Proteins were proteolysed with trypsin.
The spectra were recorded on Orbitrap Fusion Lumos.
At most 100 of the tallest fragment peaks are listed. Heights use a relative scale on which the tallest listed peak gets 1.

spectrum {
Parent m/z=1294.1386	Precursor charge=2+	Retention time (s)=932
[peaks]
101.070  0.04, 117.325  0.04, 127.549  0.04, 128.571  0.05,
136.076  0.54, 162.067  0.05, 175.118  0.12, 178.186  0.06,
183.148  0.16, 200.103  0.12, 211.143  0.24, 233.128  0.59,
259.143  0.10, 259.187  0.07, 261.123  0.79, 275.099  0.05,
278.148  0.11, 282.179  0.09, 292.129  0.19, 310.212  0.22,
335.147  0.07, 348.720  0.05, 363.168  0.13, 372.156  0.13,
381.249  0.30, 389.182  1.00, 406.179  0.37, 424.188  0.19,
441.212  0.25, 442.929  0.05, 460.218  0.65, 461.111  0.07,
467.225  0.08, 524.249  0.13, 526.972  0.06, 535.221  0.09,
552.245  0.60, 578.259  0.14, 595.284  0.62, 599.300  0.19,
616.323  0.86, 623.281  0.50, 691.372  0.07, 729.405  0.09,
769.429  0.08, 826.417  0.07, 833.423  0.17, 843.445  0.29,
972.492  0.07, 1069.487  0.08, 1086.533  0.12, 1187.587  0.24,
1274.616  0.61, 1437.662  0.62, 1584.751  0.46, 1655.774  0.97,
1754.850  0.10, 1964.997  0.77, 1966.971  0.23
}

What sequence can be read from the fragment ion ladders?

Taking the precursor at m/z 1294.1386 with its charge of 2+, we get a neutral mass of 2586.263 Da.

The y series is read from the C-terminus and starts from water plus a proton (19.018):
y1 175.118: +156.100 = R
y2 335.147: +160.029 = C(+57.02)
y3 406.179: +71.032 = A
y5 616.323: +210.144 = a gap that fits L/I + P (order open)
y6 729.405: +113.082 = L/I
y7 843.445: +114.040 = N
y8 972.492: +129.047 = E
y9 1086.533: +114.041 = N
y10 1187.587: +101.054 = T
y11 1274.616: +87.029 = S
y12 1437.662: +163.046 = Y
y14 1655.774: +218.112 = a gap that fits A + F (order open)
y15 1754.850: +99.076 = V
y17 1964.997: +210.147 = a gap that fits L/I + P (order open)
The gap from the last y ion to the whole peptide (MH+) is 622.27, which corresponds to a stretch that the mass alone does not identify

b ladder (N-terminus first), start = proton (1.007):
b2 261.123: +260.116 = a gap that fits L/I + M(+15.99), or P + Y (order open)
b3 424.188: +163.065 = Y
b4 552.245: +128.057 = Q
b5 623.281: +71.036 = A
b7 833.423: +210.142 = a gap that fits L/I + P (order open)

That gives (260.116 Da)YQA(210.142 Da)V(218.112 Da)YSTNENL(210.144 Da)AC[Carbamidomethyl]R; these steps do not settle the rest. Leu and Ile weigh the same, so both are written L.

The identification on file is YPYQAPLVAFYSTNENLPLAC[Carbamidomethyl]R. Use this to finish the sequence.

The gap of 260.116 is YP, calculated 260.116.
The gap of 210.142 is PL, calculated 210.137.
The gap of 218.112 is AF, calculated 218.106.
The gap of 210.144 is PL, calculated 210.137.
Its calculated mass is 2586.258 Da, and the precursor gives 2586.263.

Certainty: high
Marked peaks:
  175.118 y1
  335.147 y2
  406.179 y3
  616.323 y5
  729.405 y6
  843.445 y7
  972.492 y8
  1086.533 y9
  1187.587 y10
  1274.616 y11
  1437.662 y12
  1584.751 y13
  1655.774 y14
  1754.850 y15
  1964.997 y17
  261.123 b2
  424.188 b3
  552.245 b4
  623.281 b5
  833.423 b7
  599.300 y5-NH3
  826.417 y7-NH3
  535.221 b4-NH3
  233.128 a2
  524.249 a4
  595.284 a5
  183.148 int PL-CO
  200.103 int QA
  211.143 int PL
  282.179 int APL
  292.129 int YQ
  310.212 int PLV
  363.168 int YQA
  381.249 int APLV
  389.182 int PYQ
  460.218 int PYQA
  101.070 immonium Q
  136.076 immonium Y